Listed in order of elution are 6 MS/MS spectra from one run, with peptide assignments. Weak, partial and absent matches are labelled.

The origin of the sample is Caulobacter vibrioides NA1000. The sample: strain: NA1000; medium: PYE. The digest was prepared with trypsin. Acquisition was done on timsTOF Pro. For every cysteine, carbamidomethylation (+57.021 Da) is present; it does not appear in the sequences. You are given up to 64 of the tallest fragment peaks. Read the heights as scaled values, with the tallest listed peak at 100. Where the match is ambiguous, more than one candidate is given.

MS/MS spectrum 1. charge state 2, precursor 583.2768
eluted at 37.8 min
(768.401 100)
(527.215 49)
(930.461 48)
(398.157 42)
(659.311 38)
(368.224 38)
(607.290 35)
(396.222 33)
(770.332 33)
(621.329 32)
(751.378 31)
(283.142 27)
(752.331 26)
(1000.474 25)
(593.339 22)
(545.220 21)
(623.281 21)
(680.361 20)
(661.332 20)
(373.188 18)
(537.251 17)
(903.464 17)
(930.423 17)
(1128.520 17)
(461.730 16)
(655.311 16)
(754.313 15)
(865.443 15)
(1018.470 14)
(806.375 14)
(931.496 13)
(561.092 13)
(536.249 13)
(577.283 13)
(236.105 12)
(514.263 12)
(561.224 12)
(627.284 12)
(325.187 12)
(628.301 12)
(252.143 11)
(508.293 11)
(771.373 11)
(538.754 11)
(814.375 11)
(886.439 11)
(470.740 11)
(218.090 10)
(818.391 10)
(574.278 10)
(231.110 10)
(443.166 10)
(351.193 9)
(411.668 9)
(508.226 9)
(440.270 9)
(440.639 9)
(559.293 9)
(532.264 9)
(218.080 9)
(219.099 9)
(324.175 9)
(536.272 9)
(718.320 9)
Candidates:
1. APNLPQFYSE 0.40
2. something unlisted 0.60
Peak identities:
(768.401 100) = b7+
(527.215 49) = y4-H2O+
(930.461 48) = n/a
(398.157 42) = y3+
(659.311 38) = n/a
(368.224 38) = n/a
(607.290 35) = n/a
(396.222 33) = b4+
(770.332 33) = y6+
(621.329 32) = b6+
(751.378 31) = b7-NH3+
(283.142 27) = b3+
(752.331 26) = y6-H2O+
(1000.474 25) = b9-H2O+
(593.339 22) = a6+
(545.220 21) = y4+
(623.281 21) = int. PQFYS
(680.361 20) = n/a
(661.332 20) = n/a
(373.188 18) = n/a
(537.251 17) = n/a
(903.464 17) = n/a
(930.423 17) = n/a
(1128.520 17) = n/a
(461.730 16) = n/a
(655.311 16) = n/a
(754.313 15) = n/a
(865.443 15) = n/a
(1018.470 14) = n/a
(806.375 14) = n/a
(931.496 13) = n/a
(561.092 13) = n/a
(536.249 13) = int. PQFY
(577.283 13) = n/a
(236.105 12) = n/a
(514.263 12) = n/a
(561.224 12) = n/a
(627.284 12) = n/a
(325.187 12) = int. PNL
(628.301 12) = n/a
(252.143 11) = n/a
(508.293 11) = n/a
(771.373 11) = n/a
(538.754 11) = n/a
(814.375 11) = n/a
(886.439 11) = n/a
(470.740 11) = n/a
(218.090 10) = n/a
(818.391 10) = n/a
(574.278 10) = p-H2O++
(231.110 10) = n/a
(443.166 10) = n/a
(351.193 9) = n/a
(411.668 9) = n/a
(508.226 9) = n/a
(440.270 9) = n/a
(440.639 9) = n/a
(559.293 9) = n/a
(532.264 9) = n/a
(218.080 9) = n/a
(219.099 9) = n/a
(324.175 9) = n/a
(536.272 9) = n/a
(718.320 9) = n/a

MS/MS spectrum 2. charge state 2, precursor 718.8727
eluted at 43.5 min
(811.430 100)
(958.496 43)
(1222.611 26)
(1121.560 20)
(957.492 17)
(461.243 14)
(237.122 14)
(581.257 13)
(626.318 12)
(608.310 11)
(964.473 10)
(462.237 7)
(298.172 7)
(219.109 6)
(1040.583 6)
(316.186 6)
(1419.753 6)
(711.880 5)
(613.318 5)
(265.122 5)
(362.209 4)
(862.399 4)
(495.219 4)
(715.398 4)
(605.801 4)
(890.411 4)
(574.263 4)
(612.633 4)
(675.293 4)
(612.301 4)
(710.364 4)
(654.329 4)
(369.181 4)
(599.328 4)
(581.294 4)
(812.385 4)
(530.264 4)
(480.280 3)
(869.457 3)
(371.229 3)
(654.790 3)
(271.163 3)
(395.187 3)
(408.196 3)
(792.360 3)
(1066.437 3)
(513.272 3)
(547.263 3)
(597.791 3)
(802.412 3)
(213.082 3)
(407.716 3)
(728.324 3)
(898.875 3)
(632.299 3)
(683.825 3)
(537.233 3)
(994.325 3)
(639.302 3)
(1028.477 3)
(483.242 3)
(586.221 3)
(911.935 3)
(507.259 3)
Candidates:
1. TITYFPDRPDVL 0.90
Molecular formula: C67H101N15O20
Error: -2.7 ppm
Share of listed intensity explained: 49%
Cleavages seen: 4 of 11
Peak identities:
(811.430 100) = y7+
(958.496 43) = y8+
(1222.611 26) = y10+
(1121.560 20) = y9+
(957.492 17) = n/a
(461.243 14) = b4-H2O+
(237.122 14) = n/a
(581.257 13) = n/a
(626.318 12) = b5+
(608.310 11) = b5-H2O+
(964.473 10) = n/a
(462.237 7) = n/a
(298.172 7) = n/a
(219.109 6) = n/a
(1040.583 6) = n/a
(316.186 6) = b3+
(1419.753 6) = n/a
(711.880 5) = n/a
(613.318 5) = n/a
(265.122 5) = n/a
(362.209 4) = n/a
(862.399 4) = n/a
(495.219 4) = n/a
(715.398 4) = n/a
(605.801 4) = n/a
(890.411 4) = n/a
(574.263 4) = n/a
(612.633 4) = n/a
(675.293 4) = n/a
(612.301 4) = n/a
(710.364 4) = p-NH3++
(654.329 4) = n/a
(369.181 4) = n/a
(599.328 4) = n/a
(581.294 4) = n/a
(812.385 4) = n/a
(530.264 4) = n/a
(480.280 3) = n/a
(869.457 3) = n/a
(371.229 3) = n/a
(654.790 3) = n/a
(271.163 3) = n/a
(395.187 3) = n/a
(408.196 3) = n/a
(792.360 3) = n/a
(1066.437 3) = n/a
(513.272 3) = n/a
(547.263 3) = n/a
(597.791 3) = n/a
(802.412 3) = n/a
(213.082 3) = n/a
(407.716 3) = n/a
(728.324 3) = n/a
(898.875 3) = n/a
(632.299 3) = n/a
(683.825 3) = n/a
(537.233 3) = n/a
(994.325 3) = n/a
(639.302 3) = n/a
(1028.477 3) = n/a
(483.242 3) = n/a
(586.221 3) = n/a
(911.935 3) = n/a
(507.259 3) = n/a

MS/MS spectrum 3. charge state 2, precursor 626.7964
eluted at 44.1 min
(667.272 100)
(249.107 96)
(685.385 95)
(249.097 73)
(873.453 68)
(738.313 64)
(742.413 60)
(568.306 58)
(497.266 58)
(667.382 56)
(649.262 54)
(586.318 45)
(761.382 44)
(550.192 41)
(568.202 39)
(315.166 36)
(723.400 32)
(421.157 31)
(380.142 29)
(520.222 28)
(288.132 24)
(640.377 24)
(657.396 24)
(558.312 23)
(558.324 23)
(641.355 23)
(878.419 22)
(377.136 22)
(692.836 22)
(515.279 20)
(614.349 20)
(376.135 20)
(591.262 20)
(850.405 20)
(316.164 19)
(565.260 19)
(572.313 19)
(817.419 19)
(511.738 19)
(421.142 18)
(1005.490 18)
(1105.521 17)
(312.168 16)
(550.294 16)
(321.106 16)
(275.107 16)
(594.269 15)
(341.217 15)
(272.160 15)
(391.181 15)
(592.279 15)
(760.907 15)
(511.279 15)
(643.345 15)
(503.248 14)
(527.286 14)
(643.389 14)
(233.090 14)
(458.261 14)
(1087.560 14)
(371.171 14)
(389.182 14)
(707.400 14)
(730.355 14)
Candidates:
1. AGVSSLAVGMMTE 0.99
Molecular formula: C51H89N13O19S2
Error: -4.5 ppm
Share of listed intensity explained: 54%
Cleavages seen: 8 of 12
Peak identities:
(667.272 100) = y6+
(249.107 96) = y2+
(685.385 95) = b8+
(249.097 73) = n/a
(873.453 68) = b10+
(738.313 64) = y7+
(742.413 60) = b9+
(568.306 58) = b7-H2O+
(497.266 58) = b6-H2O+
(667.382 56) = b8-H2O+
(649.262 54) = y6-H2O+
(586.318 45) = b7+
(761.382 44) = n/a
(550.192 41) = y5-H2O+
(568.202 39) = y5+
(315.166 36) = b4+
(723.400 32) = n/a
(421.157 31) = int. GMMT
(380.142 29) = y3+
(520.222 28) = n/a
(288.132 24) = n/a
(640.377 24) = n/a
(657.396 24) = n/a
(558.312 23) = n/a
(558.324 23) = a7+
(641.355 23) = n/a
(878.419 22) = n/a
(377.136 22) = n/a
(692.836 22) = n/a
(515.279 20) = b6+
(614.349 20) = n/a
(376.135 20) = n/a
(591.262 20) = n/a
(850.405 20) = n/a
(316.164 19) = n/a
(565.260 19) = n/a
(572.313 19) = n/a
(817.419 19) = n/a
(511.738 19) = n/a
(421.142 18) = n/a
(1005.490 18) = n/a
(1105.521 17) = b12+
(312.168 16) = n/a
(550.294 16) = n/a
(321.106 16) = n/a
(275.107 16) = n/a
(594.269 15) = n/a
(341.217 15) = int. LAVG
(272.160 15) = int. SLA
(391.181 15) = n/a
(592.279 15) = n/a
(760.907 15) = n/a
(511.279 15) = n/a
(643.345 15) = n/a
(503.248 14) = n/a
(527.286 14) = n/a
(643.389 14) = n/a
(233.090 14) = n/a
(458.261 14) = n/a
(1087.560 14) = n/a
(371.171 14) = n/a
(389.182 14) = n/a
(707.400 14) = n/a
(730.355 14) = n/a

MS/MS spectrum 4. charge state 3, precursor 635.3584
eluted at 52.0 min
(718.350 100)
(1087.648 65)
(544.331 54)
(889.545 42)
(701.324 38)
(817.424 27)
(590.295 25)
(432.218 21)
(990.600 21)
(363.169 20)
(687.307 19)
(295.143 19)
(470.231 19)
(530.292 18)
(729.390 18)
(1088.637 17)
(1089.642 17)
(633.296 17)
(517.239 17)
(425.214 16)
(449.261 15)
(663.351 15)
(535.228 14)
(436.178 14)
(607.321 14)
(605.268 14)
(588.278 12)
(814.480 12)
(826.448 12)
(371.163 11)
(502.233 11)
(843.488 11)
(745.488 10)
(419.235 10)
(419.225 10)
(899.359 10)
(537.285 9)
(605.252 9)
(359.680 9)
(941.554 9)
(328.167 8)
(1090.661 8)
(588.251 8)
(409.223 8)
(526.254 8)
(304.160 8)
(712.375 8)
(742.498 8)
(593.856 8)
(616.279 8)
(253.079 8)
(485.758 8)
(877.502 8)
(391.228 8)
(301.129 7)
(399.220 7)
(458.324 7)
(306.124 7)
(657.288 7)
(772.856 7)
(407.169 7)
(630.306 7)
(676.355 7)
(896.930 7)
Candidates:
1. IAYAGNQVPTFGNLVLVK 0.90
Molecular formula: C89H142N22O24
Error: -1.8 ppm
Share of listed intensity explained: 42%
Cleavages seen: 6 of 17
Peak identities:
(718.350 100) = b7+
(1087.648 65) = y10+
(544.331 54) = y10++
(889.545 42) = y8+
(701.324 38) = b7-NH3+
(817.424 27) = b8+
(590.295 25) = b6+
(432.218 21) = n/a
(990.600 21) = y9+
(363.169 20) = int. AYAG
(687.307 19) = n/a
(295.143 19) = n/a
(470.231 19) = n/a
(530.292 18) = n/a
(729.390 18) = n/a
(1088.637 17) = n/a
(1089.642 17) = n/a
(633.296 17) = n/a
(517.239 17) = int. PTFGN
(425.214 16) = n/a
(449.261 15) = n/a
(663.351 15) = n/a
(535.228 14) = n/a
(436.178 14) = n/a
(607.321 14) = n/a
(605.268 14) = n/a
(588.278 12) = n/a
(814.480 12) = n/a
(826.448 12) = n/a
(371.163 11) = n/a
(502.233 11) = n/a
(843.488 11) = n/a
(745.488 10) = n/a
(419.235 10) = n/a
(419.225 10) = b4+
(899.359 10) = n/a
(537.285 9) = n/a
(605.252 9) = n/a
(359.680 9) = n/a
(941.554 9) = n/a
(328.167 8) = n/a
(1090.661 8) = n/a
(588.251 8) = n/a
(409.223 8) = n/a
(526.254 8) = n/a
(304.160 8) = n/a
(712.375 8) = n/a
(742.498 8) = n/a
(593.856 8) = y11++
(616.279 8) = n/a
(253.079 8) = n/a
(485.758 8) = n/a
(877.502 8) = n/a
(391.228 8) = n/a
(301.129 7) = n/a
(399.220 7) = n/a
(458.324 7) = n/a
(306.124 7) = n/a
(657.288 7) = n/a
(772.856 7) = n/a
(407.169 7) = n/a
(630.306 7) = n/a
(676.355 7) = n/a
(896.930 7) = n/a

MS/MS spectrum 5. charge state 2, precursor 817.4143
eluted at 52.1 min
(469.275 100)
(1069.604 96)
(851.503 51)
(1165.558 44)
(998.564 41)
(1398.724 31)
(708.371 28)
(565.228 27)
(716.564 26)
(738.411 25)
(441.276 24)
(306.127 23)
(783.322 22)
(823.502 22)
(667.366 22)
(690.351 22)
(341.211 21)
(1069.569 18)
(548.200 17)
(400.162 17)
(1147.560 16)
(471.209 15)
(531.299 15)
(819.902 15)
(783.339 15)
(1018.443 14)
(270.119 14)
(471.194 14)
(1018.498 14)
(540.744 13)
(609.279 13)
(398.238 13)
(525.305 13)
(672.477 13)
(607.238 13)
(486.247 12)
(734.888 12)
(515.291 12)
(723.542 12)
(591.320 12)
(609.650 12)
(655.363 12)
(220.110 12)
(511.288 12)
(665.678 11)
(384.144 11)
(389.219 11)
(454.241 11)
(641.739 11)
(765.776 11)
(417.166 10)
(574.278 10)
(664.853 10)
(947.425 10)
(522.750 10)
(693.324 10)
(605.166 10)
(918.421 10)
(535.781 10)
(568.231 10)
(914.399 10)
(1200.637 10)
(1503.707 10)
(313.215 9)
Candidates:
1. LAGVQPTALFAMQSAE 0.99
Molecular formula: C72H116N18O23S
Error: -2.5 ppm
Share of listed intensity explained: 47%
Cleavages seen: 8 of 15
Peak identities:
(469.275 100) = b5+
(1069.604 96) = b11+
(851.503 51) = b9+
(1165.558 44) = y11+
(998.564 41) = b10+
(1398.724 31) = b14-NH3+
(708.371 28) = n/a
(565.228 27) = y5+
(716.564 26) = n/a
(738.411 25) = b8+
(441.276 24) = n/a
(306.127 23) = y3+
(783.322 22) = n/a
(823.502 22) = a9+
(667.366 22) = b7+
(690.351 22) = n/a
(341.211 21) = n/a
(1069.569 18) = n/a
(548.200 17) = y5-NH3+
(400.162 17) = n/a
(1147.560 16) = y11-H2O+
(471.209 15) = n/a
(531.299 15) = n/a
(819.902 15) = n/a
(783.339 15) = y7+
(1018.443 14) = n/a
(270.119 14) = n/a
(471.194 14) = n/a
(1018.498 14) = n/a
(540.744 13) = n/a
(609.279 13) = n/a
(398.238 13) = n/a
(525.305 13) = n/a
(672.477 13) = n/a
(607.238 13) = n/a
(486.247 12) = n/a
(734.888 12) = n/a
(515.291 12) = n/a
(723.542 12) = n/a
(591.320 12) = n/a
(609.650 12) = n/a
(655.363 12) = n/a
(220.110 12) = n/a
(511.288 12) = n/a
(665.678 11) = n/a
(384.144 11) = n/a
(389.219 11) = n/a
(454.241 11) = n/a
(641.739 11) = n/a
(765.776 11) = n/a
(417.166 10) = y4-NH3+
(574.278 10) = n/a
(664.853 10) = n/a
(947.425 10) = n/a
(522.750 10) = n/a
(693.324 10) = n/a
(605.166 10) = n/a
(918.421 10) = n/a
(535.781 10) = n/a
(568.231 10) = n/a
(914.399 10) = n/a
(1200.637 10) = b12+
(1503.707 10) = y15-NH3+
(313.215 9) = n/a

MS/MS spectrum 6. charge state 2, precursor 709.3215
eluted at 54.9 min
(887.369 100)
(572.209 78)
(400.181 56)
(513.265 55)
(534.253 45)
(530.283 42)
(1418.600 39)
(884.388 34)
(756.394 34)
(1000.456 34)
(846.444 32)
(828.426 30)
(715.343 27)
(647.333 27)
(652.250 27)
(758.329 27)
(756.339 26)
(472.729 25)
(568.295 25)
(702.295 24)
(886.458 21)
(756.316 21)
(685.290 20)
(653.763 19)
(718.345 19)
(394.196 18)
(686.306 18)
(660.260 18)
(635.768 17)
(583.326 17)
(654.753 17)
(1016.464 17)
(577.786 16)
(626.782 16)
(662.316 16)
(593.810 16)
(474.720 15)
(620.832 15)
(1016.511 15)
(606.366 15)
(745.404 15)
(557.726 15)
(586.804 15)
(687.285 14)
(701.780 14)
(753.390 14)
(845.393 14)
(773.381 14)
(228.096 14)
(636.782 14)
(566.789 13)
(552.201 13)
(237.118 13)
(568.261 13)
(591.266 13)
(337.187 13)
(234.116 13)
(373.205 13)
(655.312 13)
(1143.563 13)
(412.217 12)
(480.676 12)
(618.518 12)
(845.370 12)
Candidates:
1. TGSATLMALPAEAF and a potassium ion in place of a proton (+37.956 Da), position not fixed by the fragments 0.40
2. something unlisted 0.60
Peak identities:
(887.369 100) = y8+
(572.209 78) = y5+
(400.181 56) = b5-H2O+
(513.265 55) = b6-H2O+
(534.253 45) = n/a
(530.283 42) = n/a
(1418.600 39) = n/a
(884.388 34) = n/a
(756.394 34) = n/a
(1000.456 34) = y9+
(846.444 32) = b9+
(828.426 30) = b9-H2O+
(715.343 27) = b8-H2O+
(647.333 27) = n/a
(652.250 27) = n/a
(758.329 27) = n/a
(756.339 26) = y7+
(472.729 25) = n/a
(568.295 25) = n/a
(702.295 24) = n/a
(886.458 21) = n/a
(756.316 21) = n/a
(685.290 20) = y6+
(653.763 19) = n/a
(718.345 19) = n/a
(394.196 18) = n/a
(686.306 18) = n/a
(660.260 18) = n/a
(635.768 17) = n/a
(583.326 17) = n/a
(654.753 17) = n/a
(1016.464 17) = n/a
(577.786 16) = n/a
(626.782 16) = n/a
(662.316 16) = b7+
(593.810 16) = n/a
(474.720 15) = n/a
(620.832 15) = n/a
(1016.511 15) = n/a
(606.366 15) = n/a
(745.404 15) = n/a
(557.726 15) = n/a
(586.804 15) = n/a
(687.285 14) = n/a
(701.780 14) = n/a
(753.390 14) = n/a
(845.393 14) = n/a
(773.381 14) = n/a
(228.096 14) = b3-H2O+
(636.782 14) = n/a
(566.789 13) = n/a
(552.201 13) = n/a
(237.118 13) = n/a
(568.261 13) = n/a
(591.266 13) = n/a
(337.187 13) = n/a
(234.116 13) = n/a
(373.205 13) = int. SATL
(655.312 13) = n/a
(1143.563 13) = n/a
(412.217 12) = n/a
(480.676 12) = n/a
(618.518 12) = n/a
(845.370 12) = n/a